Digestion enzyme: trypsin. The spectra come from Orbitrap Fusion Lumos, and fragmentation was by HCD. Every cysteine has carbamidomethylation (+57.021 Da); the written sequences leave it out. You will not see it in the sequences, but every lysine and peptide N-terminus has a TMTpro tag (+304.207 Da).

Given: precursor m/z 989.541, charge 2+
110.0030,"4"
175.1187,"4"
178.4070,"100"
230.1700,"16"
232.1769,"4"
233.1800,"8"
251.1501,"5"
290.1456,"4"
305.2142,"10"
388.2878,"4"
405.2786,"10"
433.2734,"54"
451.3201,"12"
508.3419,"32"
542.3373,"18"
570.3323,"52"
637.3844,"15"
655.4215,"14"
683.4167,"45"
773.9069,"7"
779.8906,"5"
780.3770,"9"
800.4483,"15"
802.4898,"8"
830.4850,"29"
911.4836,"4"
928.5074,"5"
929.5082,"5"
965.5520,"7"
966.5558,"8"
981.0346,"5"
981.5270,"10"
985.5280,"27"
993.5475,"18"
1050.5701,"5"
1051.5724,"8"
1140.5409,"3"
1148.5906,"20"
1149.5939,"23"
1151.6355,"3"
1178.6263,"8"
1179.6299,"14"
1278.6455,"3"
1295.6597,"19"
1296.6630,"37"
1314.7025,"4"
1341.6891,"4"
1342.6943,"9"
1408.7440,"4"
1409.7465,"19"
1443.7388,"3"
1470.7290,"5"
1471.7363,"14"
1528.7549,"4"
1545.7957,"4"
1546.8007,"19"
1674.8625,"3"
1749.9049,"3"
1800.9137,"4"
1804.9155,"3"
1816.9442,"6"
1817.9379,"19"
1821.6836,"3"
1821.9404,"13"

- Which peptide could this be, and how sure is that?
  QHLFYGQYEGK [0.99]

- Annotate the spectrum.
  y1 = 451.3201; y2 = 508.3419; y3 = 637.3844; y4 = 800.4483; y5 = 928.5074; y6 = 985.5280; y7 = 1148.5906; y8 = 1295.6597; y9 = 1408.7440; y10 = 1545.7957; b1 = 433.2734; b2 = 570.3323; b3 = 683.4167; b4 = 830.4850; b5 = 993.5475; b6 = 1050.5701; b7 = 1178.6263; b8 = 1341.6891; b9 = 1470.7290; y5-NH3 = 911.4836; a1 = 405.2786; a2 = 542.3373; a3 = 655.4215; a4 = 802.4898; a5 = 965.5520; internal-HL = 251.1501; tag ion = 305.2142; y5 isotope = 929.5082; a5 isotope = 966.5558; y7 isotope = 1149.5939

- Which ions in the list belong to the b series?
  b1, b2, b3, b4, b5, b6, b7, b8 and b9.

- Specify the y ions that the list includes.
  y1, y2, y3, y4, y5, y6, y7, y8, y9 and y10.

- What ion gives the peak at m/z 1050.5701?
  Assignment for m/z 1050.5701: b6, i.e. the first 6 residues (QHLFYG), charge 1+.

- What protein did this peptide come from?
  Importin-9 (IPO9, Q96P70), residues 847 to 857.